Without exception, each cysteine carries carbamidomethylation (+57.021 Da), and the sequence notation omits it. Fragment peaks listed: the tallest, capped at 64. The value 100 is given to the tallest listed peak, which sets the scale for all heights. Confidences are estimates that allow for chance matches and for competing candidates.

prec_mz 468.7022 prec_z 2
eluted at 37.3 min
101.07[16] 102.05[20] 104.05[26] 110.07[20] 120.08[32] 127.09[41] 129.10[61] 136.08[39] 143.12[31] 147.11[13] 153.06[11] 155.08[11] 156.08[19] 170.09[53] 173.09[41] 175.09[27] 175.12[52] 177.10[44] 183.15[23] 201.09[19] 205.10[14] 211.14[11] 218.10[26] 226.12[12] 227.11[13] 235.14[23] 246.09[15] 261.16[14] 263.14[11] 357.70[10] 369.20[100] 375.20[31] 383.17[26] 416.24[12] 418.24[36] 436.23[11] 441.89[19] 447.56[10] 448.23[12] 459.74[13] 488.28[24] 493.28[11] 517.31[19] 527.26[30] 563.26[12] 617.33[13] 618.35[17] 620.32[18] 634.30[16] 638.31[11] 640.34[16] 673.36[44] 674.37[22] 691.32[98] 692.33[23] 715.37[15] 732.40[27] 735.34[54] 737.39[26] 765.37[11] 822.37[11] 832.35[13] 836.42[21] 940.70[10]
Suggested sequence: NMGADLCR
P(correct): 99%
Alternative assignments: none
Formula: C35H61N13O13S2
Mass error: -5.8 ppm
Neutral mass: 935.390 Da
Order not shown by the fragments: N1-M2, L6-C7
Assignments:
101.07[16][n/a] 102.05[20][n/a] 104.05[26][M immonium] 110.07[20][n/a] 120.08[32][n/a] 127.09[41][n/a] 129.10[61][n/a] 136.08[39][n/a] 143.12[31][n/a] 147.11[13][n/a] 153.06[11][n/a] 155.08[11][n/a] 156.08[19][n/a] 170.09[53][n/a] 173.09[41][n/a] 175.09[27][n/a] 175.12[52][y1] 177.10[44][n/a] 183.15[23][n/a] 201.09[19][n/a] 205.10[14][n/a] 211.14[11][n/a] 218.10[26][a2] 226.12[12][n/a] 227.11[13][n/a] 235.14[23][n/a] 246.09[15][b2] 261.16[14][n/a] 263.14[11][n/a] 357.70[10][n/a] 369.20[100][n/a] 375.20[31][n/a] 383.17[26][n/a] 416.24[12][n/a] 418.24[36][n/a] 436.23[11][n/a] 441.89[19][n/a] 447.56[10][n/a] 448.23[12][y3] 459.74[13][n/a] 488.28[24][n/a] 493.28[11][n/a] 517.31[19][n/a] 527.26[30][n/a] 563.26[12][y4] 617.33[13][n/a] 618.35[17][n/a] 620.32[18][n/a] 634.30[16][y5] 638.31[11][n/a] 640.34[16][n/a] 673.36[44][n/a] 674.37[22][n/a] 691.32[98][y6] 692.33[23][n/a] 715.37[15][n/a] 732.40[27][n/a] 735.34[54][n/a] 737.39[26][n/a] 765.37[11][n/a] 822.37[11][n/a] 832.35[13][n/a] 836.42[21][n/a] 940.70[10][n/a]

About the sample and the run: Source organism: Cricetulus griseus. Sample conditions: strain: CHO-K1 (monoclonal antibody producing); material: cells; medium: SFM-II; treatment: temperature shift to 31 °C. For digestion, trypsin was used. Data were collected with HCD fragmentation on Orbitrap Eclipse.